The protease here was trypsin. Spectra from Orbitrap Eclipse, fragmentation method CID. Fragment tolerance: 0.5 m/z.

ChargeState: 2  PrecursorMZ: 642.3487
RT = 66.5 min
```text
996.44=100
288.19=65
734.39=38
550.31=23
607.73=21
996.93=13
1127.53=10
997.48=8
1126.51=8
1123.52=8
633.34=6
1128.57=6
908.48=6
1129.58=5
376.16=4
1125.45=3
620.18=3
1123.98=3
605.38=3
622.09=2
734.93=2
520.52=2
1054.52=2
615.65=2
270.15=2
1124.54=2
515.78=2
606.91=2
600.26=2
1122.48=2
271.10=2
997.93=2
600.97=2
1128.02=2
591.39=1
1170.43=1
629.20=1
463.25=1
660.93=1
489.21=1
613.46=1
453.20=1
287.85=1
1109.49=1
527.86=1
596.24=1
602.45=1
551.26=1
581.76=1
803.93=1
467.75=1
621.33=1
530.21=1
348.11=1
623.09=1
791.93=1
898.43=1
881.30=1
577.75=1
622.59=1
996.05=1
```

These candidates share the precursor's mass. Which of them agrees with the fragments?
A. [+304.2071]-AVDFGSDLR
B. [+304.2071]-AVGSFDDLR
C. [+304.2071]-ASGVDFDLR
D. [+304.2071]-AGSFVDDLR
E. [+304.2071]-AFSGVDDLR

Option C: [+304.2071]-ASGVDFDLR.

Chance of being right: 99%
Fragment assignments: 270.15 [y2-H2O] | 288.19 [y2] | 376.16 [b1] | 550.31 [y4] | 551.26 [y4 iso1] | 633.34 [p-H2O++] | 734.39 [b5] | 908.48 [y8] | 996.44 [b7]